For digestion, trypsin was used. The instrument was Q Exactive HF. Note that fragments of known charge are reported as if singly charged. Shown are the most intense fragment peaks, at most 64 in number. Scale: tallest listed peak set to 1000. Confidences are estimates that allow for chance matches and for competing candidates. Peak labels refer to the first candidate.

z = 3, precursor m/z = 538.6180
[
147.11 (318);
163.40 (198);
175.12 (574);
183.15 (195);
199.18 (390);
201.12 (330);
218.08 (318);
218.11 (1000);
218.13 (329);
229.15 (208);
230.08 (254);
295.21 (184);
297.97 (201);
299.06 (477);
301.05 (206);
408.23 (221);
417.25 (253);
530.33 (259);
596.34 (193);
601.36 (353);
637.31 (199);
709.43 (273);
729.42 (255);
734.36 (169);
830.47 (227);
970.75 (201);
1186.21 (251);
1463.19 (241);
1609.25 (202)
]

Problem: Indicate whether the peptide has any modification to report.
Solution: No, none to report.

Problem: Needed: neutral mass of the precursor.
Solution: 1612.832 Da = 3 × (m/z − 1.00728).

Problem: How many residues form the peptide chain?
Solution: 14 residues long.

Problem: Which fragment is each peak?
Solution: 175.12 (y1), 417.25 (y3), 530.33 (y4), 601.36 (y5), 729.42 (y6), 830.47 (y7), 637.31 (b6)

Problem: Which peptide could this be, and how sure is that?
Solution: GLHSQNFTQALLER [0.99]